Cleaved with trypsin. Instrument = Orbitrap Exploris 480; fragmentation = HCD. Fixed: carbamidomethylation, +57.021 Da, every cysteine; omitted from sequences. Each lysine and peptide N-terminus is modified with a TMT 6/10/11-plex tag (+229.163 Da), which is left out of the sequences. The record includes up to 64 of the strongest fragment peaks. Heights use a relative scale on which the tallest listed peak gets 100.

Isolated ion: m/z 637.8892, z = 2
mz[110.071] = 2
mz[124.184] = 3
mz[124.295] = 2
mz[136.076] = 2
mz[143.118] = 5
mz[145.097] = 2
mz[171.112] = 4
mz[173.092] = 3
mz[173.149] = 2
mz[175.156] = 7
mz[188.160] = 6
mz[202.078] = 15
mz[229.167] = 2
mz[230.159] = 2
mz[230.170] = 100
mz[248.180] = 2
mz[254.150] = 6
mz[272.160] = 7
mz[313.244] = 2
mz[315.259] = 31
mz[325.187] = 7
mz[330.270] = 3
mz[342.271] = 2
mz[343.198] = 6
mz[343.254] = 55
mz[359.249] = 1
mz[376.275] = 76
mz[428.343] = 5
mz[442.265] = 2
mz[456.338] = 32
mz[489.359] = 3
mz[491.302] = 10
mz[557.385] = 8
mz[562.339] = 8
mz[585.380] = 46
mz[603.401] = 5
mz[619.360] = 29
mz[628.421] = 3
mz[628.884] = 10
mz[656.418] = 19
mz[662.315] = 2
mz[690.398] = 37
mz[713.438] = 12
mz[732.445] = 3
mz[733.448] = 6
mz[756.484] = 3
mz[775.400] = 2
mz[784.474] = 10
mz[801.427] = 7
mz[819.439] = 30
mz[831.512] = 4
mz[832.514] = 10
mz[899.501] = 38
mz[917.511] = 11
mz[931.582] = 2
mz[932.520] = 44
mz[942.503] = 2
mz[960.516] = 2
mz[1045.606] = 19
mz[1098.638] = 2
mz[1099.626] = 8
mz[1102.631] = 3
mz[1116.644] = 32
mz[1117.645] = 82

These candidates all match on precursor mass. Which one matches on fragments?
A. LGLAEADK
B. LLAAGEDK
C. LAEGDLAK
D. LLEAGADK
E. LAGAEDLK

Candidate D: LLEAGADK. Matching the b and y ions to the spectrum gives 8 for A, 8 for B, 5 for C, 14 for D and 5 for E.

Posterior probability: 99%
Ions assigned:
230.17	whole tag
376.28	y(1)+
343.25	b(1)+
585.38	b(3)+
932.52	y(7)+
899.50	b(7)+
690.40	y(5)+
456.34	b(2)+
315.26	a(1)+
819.44	y(6)+
619.36	y(4)+
656.42	b(4)+
713.44	b(5)+
491.30	y(2)+
784.47	b(6)+
628.88	precursor-H2O++
557.39	a(3)+
562.34	y(3)+
801.43	y(6)-H2O+
428.34	a(2)+
628.42	a(4)+
756.48	a(6)+
359.25	y(1)-NH3+